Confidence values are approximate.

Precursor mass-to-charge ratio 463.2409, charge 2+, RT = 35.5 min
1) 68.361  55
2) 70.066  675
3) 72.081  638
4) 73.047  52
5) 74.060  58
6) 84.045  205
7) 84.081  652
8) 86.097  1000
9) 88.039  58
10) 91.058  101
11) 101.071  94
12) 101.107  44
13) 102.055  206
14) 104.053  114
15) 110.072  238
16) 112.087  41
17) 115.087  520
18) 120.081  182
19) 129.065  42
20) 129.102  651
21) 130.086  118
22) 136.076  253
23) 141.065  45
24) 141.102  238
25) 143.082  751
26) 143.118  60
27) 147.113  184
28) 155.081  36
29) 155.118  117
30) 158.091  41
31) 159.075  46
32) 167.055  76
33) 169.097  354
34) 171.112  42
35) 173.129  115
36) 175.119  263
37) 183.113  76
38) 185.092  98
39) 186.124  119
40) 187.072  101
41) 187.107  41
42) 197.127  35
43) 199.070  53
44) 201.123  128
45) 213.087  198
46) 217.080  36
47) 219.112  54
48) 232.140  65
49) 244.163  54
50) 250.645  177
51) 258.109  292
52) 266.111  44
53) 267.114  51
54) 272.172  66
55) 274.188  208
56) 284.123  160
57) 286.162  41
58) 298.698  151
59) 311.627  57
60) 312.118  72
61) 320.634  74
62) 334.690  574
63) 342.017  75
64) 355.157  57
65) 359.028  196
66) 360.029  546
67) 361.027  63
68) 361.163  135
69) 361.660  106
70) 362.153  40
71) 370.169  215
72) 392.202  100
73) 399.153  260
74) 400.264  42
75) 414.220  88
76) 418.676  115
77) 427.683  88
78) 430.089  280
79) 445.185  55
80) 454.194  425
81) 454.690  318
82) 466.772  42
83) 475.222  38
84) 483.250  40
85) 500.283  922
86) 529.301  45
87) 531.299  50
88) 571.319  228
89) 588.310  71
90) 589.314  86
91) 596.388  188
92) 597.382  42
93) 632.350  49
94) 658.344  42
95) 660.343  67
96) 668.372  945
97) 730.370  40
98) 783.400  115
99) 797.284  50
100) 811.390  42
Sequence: AADPAPEVR, probability 0.99
Share of listed intensity explained: 40%
Bond coverage: 6 of 8
Organism: Homo sapiens
Measured neutral mass: 924.467 Da
Stretches of unproven order: P6-E7
Ions assigned: Imm-P = 70.066 | Imm-V = 72.081 | Imm-E-H2O = 84.045 | Imm-D = 88.039 | Imm-E = 102.055 | Imm-R-NH3 = 112.087 | a2+ = 115.087 | b2+ = 143.082 | y1-NH3+ = 158.091 | y1+ = 175.119 | y4++ = 250.645 | b3+ = 258.109 | y2+ = 274.188 | ADP internal = 284.123 | y5++ = 286.162 | y6++ = 334.690 | y7++ = 392.202 | y4+ = 500.283 | y5+ = 571.319 | y6+ = 668.372 | y7+ = 783.400

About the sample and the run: The study's record names Homo sapiens and Mus musculus. Proteolysis: trypsin. For these measurements the instrument was Q Exactive.